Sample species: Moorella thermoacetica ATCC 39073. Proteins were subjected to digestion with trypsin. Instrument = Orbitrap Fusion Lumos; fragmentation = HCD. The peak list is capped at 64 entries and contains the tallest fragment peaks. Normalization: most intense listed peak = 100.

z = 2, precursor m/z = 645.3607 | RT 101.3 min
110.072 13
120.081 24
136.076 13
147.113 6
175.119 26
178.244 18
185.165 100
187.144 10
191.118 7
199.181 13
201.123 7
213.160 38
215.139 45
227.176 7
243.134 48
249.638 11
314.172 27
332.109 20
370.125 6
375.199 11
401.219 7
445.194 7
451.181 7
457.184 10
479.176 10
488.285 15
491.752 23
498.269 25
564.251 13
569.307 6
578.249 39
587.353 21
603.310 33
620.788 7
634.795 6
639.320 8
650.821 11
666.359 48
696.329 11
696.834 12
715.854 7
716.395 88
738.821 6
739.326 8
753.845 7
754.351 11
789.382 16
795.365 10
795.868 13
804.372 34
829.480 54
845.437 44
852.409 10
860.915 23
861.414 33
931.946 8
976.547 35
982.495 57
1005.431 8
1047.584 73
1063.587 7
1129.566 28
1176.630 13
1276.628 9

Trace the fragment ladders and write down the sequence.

Precursor m/z 645.3607, charge 2+, neutral mass 1288.707 Da.

Reading from the C-terminal end, the y series starts at water plus a proton (19.018):
y1 175.119: +156.101 = R
y3 375.199: +200.080 = a gap that could be A + E
y4 488.285: +113.086 = L/I
y5 587.353: +99.068 = V
y6 716.395: +129.042 = E
y7 829.480: +113.085 = L/I
y8 976.547: +147.067 = F
y9 1047.584: +71.037 = A
y10 1176.630: +129.046 = E
Going from the last y ion to the whole peptide (MH+): 113.08 = L/I

From a start of one proton (1.007), the b ions read from the N-terminal end:
b2 243.134: +242.127 = a gap that could be E + L/I, or K + N
b3 314.172: +71.038 = A

From these steps alone: LEAFLEVL[200.080]R. I and L are not distinguished.

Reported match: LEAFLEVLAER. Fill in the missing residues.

The gap of 200.080 is AE, calculated 200.080.
Peptide mass: 1288.703 Da (calculated).

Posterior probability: 0.99
Annotated peaks:
- y6, 716.395
- y9, 1047.584
- y7, 829.480
- b2, 243.134
- a2, 215.139
- y8, 976.547
- b3, 314.172
- y1, 175.119
- immonium F, 120.081
- y5, 587.353
- y4, 488.285
- y10, 1176.630
- y3, 375.199